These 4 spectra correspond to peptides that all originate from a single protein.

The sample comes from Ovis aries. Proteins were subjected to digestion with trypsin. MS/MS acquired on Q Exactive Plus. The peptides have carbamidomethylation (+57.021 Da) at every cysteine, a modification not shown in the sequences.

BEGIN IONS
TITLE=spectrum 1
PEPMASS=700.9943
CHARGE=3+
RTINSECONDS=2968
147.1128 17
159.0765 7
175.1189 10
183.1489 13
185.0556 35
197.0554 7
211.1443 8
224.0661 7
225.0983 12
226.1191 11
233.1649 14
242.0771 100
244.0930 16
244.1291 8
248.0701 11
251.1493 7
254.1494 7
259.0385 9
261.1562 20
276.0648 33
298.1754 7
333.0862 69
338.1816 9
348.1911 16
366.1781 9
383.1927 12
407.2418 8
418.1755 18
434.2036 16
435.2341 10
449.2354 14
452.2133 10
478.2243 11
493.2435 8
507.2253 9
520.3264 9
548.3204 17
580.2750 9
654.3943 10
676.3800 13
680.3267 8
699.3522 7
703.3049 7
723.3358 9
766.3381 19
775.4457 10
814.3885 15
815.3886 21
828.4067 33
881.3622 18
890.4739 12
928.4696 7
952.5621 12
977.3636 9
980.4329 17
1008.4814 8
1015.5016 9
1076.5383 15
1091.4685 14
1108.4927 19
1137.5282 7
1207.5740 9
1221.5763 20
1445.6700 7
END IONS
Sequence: DCGIPLSHLQVDGEMTSNK (near certain, 99%)
What each peak is: {"147.1128": "y1", "244.1291": "y2-NH3", "248.0701": "a2", "261.1562": "y2", "276.0648": "b2", "298.1754": "internal-PLS", "333.0862": "b3", "338.1816": "internal-LSH", "348.1911": "y3", "435.2341": "internal-PLSH", "449.2354": "y4", "548.3204": "internal-PLSHL", "580.2750": "y5", "676.3800": "internal-PLSHLQ", "723.3358": "y13^2", "766.3381": "y7", "828.4067": "y15^2", "881.3622": "y8", "980.4329": "y9", "1091.4685": "y10-NH3", "1108.4927": "y10", "1221.5763": "y11", "1445.6700": "y13"}

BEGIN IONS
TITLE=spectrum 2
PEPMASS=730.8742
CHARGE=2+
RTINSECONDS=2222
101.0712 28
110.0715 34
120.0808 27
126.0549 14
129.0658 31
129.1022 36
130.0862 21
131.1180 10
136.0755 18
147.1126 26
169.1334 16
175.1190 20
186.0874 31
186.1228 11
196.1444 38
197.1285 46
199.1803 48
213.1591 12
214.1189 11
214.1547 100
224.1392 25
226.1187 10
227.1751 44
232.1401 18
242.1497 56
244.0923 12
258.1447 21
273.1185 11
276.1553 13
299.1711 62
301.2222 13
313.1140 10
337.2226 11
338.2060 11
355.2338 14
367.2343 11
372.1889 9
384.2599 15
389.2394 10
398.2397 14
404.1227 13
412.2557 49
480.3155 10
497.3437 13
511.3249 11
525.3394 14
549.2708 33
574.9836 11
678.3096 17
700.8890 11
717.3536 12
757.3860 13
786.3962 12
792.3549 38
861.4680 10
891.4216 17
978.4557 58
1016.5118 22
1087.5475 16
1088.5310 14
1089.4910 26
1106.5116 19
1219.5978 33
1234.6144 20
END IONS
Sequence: QILQSVNECIEK (near certain, 99%)
What each peak is: {"101.0712": "a1", "129.1022": "y1-H2O", "130.0862": "y1-NH3", "147.1126": "y1", "214.1547": "a2", "224.1392": "b2-H2O", "242.1497": "b2", "258.1447": "y2-H2O", "276.1553": "y2", "337.2226": "b3-H2O", "338.2060": "b3-NH3", "355.2338": "b3", "389.2394": "y3", "404.1227": "internal-NEC", "549.2708": "y4", "678.3096": "y5", "792.3549": "y6", "891.4216": "y7", "978.4557": "y8", "1089.4910": "y9-NH3", "1106.5116": "y9", "1219.5978": "y10"}

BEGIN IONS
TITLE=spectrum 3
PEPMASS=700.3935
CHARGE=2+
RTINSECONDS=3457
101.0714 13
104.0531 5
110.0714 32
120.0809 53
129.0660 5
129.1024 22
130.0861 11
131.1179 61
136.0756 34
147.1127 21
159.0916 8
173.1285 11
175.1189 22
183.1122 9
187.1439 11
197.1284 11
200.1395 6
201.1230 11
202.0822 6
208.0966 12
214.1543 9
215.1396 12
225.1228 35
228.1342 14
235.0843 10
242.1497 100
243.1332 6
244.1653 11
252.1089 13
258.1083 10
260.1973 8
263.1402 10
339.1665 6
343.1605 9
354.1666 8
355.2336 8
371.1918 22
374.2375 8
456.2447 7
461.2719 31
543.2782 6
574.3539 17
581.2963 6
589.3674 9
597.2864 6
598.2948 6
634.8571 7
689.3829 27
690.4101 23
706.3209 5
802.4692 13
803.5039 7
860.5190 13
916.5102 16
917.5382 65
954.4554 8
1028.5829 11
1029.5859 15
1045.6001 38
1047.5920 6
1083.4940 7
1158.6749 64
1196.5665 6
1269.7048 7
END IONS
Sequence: LQELNIDISNIK (near certain, 99%)
What each peak is: {"101.0714": "imm Q", "129.1024": "y1-H2O", "130.0861": "y1-NH3", "147.1127": "y1", "214.1543": "a2", "225.1228": "b2-NH3", "242.1497": "b2", "260.1973": "y2", "343.1605": "internal-NID", "354.1666": "b3-NH3", "371.1918": "b3", "374.2375": "y3", "456.2447": "internal-LNID", "461.2719": "y4", "574.3539": "y5", "581.2963": "b5-NH3", "689.3829": "y6", "802.4692": "y7", "916.5102": "y8", "1029.5859": "y9"}
Likely interfering peptide: IQLQGGITSITLR (2+), giving y1 175.1189, b3 355.2336, y5 589.3674, y6 690.4101, y8 860.5190, y9 917.5382, y10 1045.6001

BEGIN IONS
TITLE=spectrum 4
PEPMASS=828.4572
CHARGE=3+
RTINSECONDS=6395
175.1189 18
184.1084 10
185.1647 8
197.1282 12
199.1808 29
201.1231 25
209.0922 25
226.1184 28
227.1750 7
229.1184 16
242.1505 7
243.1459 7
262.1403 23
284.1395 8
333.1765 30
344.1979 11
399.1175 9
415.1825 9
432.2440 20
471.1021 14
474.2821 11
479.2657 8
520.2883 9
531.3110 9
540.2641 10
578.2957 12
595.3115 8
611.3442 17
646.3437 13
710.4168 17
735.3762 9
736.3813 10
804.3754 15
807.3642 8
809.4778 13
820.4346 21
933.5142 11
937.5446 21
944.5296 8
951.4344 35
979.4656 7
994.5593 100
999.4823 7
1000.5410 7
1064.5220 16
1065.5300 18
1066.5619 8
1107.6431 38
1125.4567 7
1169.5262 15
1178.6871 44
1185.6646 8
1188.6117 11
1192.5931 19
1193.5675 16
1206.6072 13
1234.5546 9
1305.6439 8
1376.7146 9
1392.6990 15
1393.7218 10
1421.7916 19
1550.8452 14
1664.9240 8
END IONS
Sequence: NKPVFYALEGSVAIGGAVVHWLR (near certain, 99%)
What each peak is: {"175.1189": "y1", "197.1282": "internal-PV", "226.1184": "b2-NH3", "242.1505": "internal-AIG", "243.1459": "b2", "344.1979": "internal-PVF", "432.2440": "y7-NH3^2", "474.2821": "y3", "578.2957": "internal-PVFYA", "611.3442": "y4", "710.4168": "y5", "809.4778": "y6", "820.4346": "b7", "933.5142": "b8", "937.5446": "y8", "994.5593": "y9", "1107.6431": "y10", "1178.6871": "y11", "1188.6117": "b11-H2O", "1206.6072": "b11", "1376.7146": "b13", "1421.7916": "y14", "1550.8452": "y15"}

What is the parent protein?
Glycerol kinase 2 (GK2, A0AC11B6S9).

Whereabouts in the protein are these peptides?
QILQSVNECIEK (59-70), LQELNIDISNIK (75-86), NKPVFYALEGSVAIGGAVVHWLR (311-333), DCGIPLSHLQVDGEMTSNK (414-432).

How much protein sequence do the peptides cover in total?
They cover 12% of the protein, 66 of its 554 residues.